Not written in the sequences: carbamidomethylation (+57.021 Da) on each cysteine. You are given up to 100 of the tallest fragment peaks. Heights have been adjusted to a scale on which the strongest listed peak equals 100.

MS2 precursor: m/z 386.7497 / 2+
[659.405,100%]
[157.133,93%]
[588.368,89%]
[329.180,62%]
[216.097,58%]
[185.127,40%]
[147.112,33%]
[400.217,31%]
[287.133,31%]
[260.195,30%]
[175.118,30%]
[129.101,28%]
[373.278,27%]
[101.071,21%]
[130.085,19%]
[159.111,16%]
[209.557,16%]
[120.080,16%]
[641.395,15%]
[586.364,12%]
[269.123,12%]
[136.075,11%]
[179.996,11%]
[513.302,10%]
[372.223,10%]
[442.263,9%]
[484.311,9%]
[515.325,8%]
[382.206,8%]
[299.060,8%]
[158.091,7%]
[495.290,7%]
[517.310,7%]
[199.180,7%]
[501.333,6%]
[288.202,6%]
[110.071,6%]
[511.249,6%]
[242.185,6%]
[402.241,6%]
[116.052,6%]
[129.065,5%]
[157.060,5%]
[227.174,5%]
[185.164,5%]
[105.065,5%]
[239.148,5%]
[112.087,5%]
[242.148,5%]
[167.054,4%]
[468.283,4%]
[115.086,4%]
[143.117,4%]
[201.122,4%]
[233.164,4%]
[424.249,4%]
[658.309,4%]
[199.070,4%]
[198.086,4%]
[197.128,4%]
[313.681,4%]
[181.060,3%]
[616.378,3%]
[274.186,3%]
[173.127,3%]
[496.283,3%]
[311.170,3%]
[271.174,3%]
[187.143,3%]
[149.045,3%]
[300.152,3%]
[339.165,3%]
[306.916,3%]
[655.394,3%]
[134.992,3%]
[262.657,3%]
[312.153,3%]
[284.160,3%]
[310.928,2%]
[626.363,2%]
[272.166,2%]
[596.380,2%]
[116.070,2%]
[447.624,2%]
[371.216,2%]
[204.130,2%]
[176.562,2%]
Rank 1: LASQLLK
Estimated confidence: 99%
Modifications: none
Molecular formula: C35H65N9O10
Matched intensity: 71%
Bonds covered: 6 of 6
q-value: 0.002
Peak assignments:
Imm-Q	101.07
y1-H2O	129.10
y1-NH3	130.09
y1	147.11
a2	157.13
b2	185.13
internal SQ-H2O	198.09
internal LL-CO	199.18
internal SQ	216.10
internal LL	227.17
internal QL	242.15
y2-H2O	242.19
y2	260.20
internal ASQ-H2O	269.12
internal ASQ	287.13
internal SQL-H2O	311.17
internal SQL	329.18
a4	372.22
y3	373.28
b4-H2O	382.21
b4	400.22
internal SQLL	442.26
y4-NH3	484.31
b5-H2O	495.29
y4	501.33
b5	513.30
y5	588.37
y6-H2O	641.40
y6	659.41

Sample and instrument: Proteins were cut into peptides with trypsin. The instrument was Q Exactive HF-X.